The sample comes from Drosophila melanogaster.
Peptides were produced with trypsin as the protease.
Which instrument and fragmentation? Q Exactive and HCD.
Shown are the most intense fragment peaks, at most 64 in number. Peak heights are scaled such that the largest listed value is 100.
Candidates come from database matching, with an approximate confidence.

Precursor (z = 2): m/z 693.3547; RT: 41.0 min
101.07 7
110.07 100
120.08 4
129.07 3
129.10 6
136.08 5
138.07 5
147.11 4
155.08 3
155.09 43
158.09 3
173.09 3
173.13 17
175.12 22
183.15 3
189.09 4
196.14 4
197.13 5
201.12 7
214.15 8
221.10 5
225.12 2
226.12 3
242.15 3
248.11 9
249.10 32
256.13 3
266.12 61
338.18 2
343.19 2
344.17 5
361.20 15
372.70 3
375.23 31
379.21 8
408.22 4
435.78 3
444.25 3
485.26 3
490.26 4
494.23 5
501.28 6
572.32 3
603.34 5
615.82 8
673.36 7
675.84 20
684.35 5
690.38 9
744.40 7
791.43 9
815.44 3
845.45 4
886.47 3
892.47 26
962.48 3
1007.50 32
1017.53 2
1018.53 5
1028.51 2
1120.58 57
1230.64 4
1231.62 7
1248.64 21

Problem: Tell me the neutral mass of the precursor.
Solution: Neutral mass = 2 × (m/z − 1.00728) = 1384.695 Da.

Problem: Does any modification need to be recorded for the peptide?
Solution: No modification to report.

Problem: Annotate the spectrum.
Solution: 175.12 y1 +R, 375.23 y3 +SI, 490.26 y4 +D, 603.34 y5 +L, 690.38 y6 +S, 791.43 y7 +T, 892.47 y8 +T, 1007.50 y9 +D, 1120.58 y10 +I, 1248.64 y11 +Q, 266.12 b2 +HQ, 379.21 b3 +I, 494.23 b4 +D, 158.09 y1-NH3, 1230.64 y11-H2O, 1231.62 y11-NH3, 615.82 y11-H2O^2, 248.11 b2-H2O, 249.10 b2-NH3, 361.20 b3-H2O, 684.35 p-H2O^2, 173.13 internal SL-CO, 189.09 internal TS, 201.12 internal SL, 214.15 internal QI-CO, 242.15 internal QI, 101.07 imm. Q, 110.07 imm. H

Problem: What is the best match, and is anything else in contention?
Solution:
#1 HQIDTTSLDSIR 99%